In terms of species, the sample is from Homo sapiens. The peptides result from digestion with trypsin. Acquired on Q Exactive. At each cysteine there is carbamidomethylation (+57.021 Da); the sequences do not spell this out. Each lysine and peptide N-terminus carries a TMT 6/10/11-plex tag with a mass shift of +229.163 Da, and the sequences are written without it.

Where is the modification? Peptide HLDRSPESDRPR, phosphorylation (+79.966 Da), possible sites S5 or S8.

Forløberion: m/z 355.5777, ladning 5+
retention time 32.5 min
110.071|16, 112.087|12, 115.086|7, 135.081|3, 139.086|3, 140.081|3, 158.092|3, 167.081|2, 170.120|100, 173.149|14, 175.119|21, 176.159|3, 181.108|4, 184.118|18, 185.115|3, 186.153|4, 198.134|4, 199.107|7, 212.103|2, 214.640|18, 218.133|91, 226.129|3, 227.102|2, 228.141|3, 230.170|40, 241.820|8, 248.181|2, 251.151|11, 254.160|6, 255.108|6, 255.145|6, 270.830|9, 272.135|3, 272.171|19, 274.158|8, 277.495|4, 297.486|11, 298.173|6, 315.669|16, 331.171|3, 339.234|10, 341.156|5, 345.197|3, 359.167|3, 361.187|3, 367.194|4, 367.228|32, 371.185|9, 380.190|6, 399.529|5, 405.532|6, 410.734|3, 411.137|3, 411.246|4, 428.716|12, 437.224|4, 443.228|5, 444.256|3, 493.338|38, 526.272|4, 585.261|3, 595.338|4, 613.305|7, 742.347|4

The modification is on S5: HLDRS(+79.97)PESDRPR. Compatible with y5²⁺ at 315.669, y6²⁺ at 380.190 and y7²⁺ at 428.716: S5. Not compatible: S8.

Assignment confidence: high
Ion assignments: 110.071 imm. H; 112.087 imm. R-NH3; 158.092 y1-NH3; 175.119 y1; 184.118 b1²⁺; 214.640 y3²⁺; 230.170 intact tag; 251.151 b4³⁺; 254.160 y2-H2O; 255.145 y2-NH3; 272.171 y2; 298.173 b3²⁺; 315.669 y5²⁺; 339.234 a1; 341.156 internal-SDR-H2O; 359.167 internal-SDR; 367.228 b1; 371.185 y6-H2O²⁺; 380.190 y6²⁺; 410.734 b5-H3PO4²⁺; 411.246 y3-NH3; 428.716 y7²⁺; 526.272 y4-NH3; 585.261 internal-PESDR; 595.338 b3; 613.305 y5-NH3; 742.347 y6-NH3